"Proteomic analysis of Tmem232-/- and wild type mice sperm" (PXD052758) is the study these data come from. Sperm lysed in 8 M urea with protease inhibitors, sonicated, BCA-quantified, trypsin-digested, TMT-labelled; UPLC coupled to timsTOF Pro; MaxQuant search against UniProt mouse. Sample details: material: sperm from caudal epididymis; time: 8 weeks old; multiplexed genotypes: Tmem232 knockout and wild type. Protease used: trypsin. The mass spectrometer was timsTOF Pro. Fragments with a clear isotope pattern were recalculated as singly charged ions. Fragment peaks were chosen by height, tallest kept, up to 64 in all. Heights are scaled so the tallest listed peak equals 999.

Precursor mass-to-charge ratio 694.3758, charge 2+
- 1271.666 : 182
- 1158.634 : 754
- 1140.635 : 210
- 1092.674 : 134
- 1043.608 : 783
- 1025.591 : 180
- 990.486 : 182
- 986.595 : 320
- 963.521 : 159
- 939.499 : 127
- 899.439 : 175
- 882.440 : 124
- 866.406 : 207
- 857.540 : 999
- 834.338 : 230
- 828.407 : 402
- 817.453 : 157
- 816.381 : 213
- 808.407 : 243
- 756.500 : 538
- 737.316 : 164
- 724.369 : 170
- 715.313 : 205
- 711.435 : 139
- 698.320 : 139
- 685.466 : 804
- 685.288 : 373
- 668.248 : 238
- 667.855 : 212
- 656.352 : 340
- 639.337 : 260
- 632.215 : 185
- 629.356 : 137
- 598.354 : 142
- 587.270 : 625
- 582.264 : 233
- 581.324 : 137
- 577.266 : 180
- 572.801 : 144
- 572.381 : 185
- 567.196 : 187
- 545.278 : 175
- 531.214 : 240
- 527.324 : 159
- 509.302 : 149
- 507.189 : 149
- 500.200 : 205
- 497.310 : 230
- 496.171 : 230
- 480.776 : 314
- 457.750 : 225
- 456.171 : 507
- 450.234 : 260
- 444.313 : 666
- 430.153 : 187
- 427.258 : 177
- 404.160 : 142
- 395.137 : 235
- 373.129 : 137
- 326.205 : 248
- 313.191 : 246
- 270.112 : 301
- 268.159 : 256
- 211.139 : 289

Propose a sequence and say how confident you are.
1. TQDGETALQLAIK 99%

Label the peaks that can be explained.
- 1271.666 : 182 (unassigned)
- 1158.634 : 754 (y11)
- 1140.635 : 210 (y11-H2O)
- 1092.674 : 134 (unassigned)
- 1043.608 : 783 (y10)
- 1025.591 : 180 (y10-H2O)
- 990.486 : 182 (unassigned)
- 986.595 : 320 (y9)
- 963.521 : 159 (unassigned)
- 939.499 : 127 (unassigned)
- 899.439 : 175 (unassigned)
- 882.440 : 124 (unassigned)
- 866.406 : 207 (unassigned)
- 857.540 : 999 (y8)
- 834.338 : 230 (unassigned)
- 828.407 : 402 (unassigned)
- 817.453 : 157 (unassigned)
- 816.381 : 213 (b8)
- 808.407 : 243 (unassigned)
- 756.500 : 538 (y7)
- 737.316 : 164 (unassigned)
- 724.369 : 170 (unassigned)
- 715.313 : 205 (unassigned)
- 711.435 : 139 (unassigned)
- 698.320 : 139 (unassigned)
- 685.466 : 804 (y6)
- 685.288 : 373 (b7-H2O)
- 668.248 : 238 (unassigned)
- 667.855 : 212 (unassigned)
- 656.352 : 340 (unassigned)
- 639.337 : 260 (unassigned)
- 632.215 : 185 (unassigned)
- 629.356 : 137 (unassigned)
- 598.354 : 142 (unassigned)
- 587.270 : 625 (unassigned)
- 582.264 : 233 (unassigned)
- 581.324 : 137 (unassigned)
- 577.266 : 180 (unassigned)
- 572.801 : 144 (unassigned)
- 572.381 : 185 (y5)
- 567.196 : 187 (unassigned)
- 545.278 : 175 (unassigned)
- 531.214 : 240 (b5)
- 527.324 : 159 (unassigned)
- 509.302 : 149 (unassigned)
- 507.189 : 149 (unassigned)
- 500.200 : 205 (unassigned)
- 497.310 : 230 (unassigned)
- 496.171 : 230 (unassigned)
- 480.776 : 314 (unassigned)
- 457.750 : 225 (unassigned)
- 456.171 : 507 (unassigned)
- 450.234 : 260 (unassigned)
- 444.313 : 666 (y4)
- 430.153 : 187 (unassigned)
- 427.258 : 177 (unassigned)
- 404.160 : 142 (unassigned)
- 395.137 : 235 (unassigned)
- 373.129 : 137 (unassigned)
- 326.205 : 248 (unassigned)
- 313.191 : 246 (internal ALQ)
- 270.112 : 301 (unassigned)
- 268.159 : 256 (unassigned)
- 211.139 : 289 (unassigned)

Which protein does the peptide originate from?
Rabankyrin-5 (Ankfy1, Q810B6), residues 652 to 664.